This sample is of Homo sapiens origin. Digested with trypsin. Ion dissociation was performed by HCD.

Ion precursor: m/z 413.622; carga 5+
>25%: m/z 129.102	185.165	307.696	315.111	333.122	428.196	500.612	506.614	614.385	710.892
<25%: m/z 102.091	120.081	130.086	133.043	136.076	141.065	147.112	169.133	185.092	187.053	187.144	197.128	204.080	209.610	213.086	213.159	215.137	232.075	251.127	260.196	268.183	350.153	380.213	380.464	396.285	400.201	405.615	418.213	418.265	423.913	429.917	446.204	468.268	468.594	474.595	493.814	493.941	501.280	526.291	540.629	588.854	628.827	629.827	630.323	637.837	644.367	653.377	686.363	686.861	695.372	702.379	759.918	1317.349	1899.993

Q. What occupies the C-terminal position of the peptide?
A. Lysine, symbol K.

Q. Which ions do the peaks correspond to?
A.
mz,ion
120.081,immonium F
129.102,y_1-H2O
130.086,y_1-NH3
133.043,a_1
147.112,y_1
185.092,PD-CO internal
187.144,TI-CO internal
197.128,TI-H2O internal
204.080,a_2
213.086,PD internal
215.137,TI internal
232.075,b_2
260.196,y_2
268.183,y_4(2+)
315.111,b_3-H2O
333.122,b_3
418.213,a_4
428.196,b_4-H2O
446.204,b_4
506.614,y_12(3+)
588.854,y_9(2+)
644.367,y_10-H2O(2+)
653.377,y_10(2+)
702.379,y_11-NH3(2+)
710.892,y_11(2+)

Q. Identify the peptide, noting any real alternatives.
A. C[Carbamidomethyl]ATITPDEKRVEEFKLK (prob. 99%)

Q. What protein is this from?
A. Isocitrate dehydrogenase [NADP] cytoplasmic (IDH1, O75874), residues 73 to 89.

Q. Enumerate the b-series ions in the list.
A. b2, b3 and b4.

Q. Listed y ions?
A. y1, y2, y4, y9, y10, y11 and y12.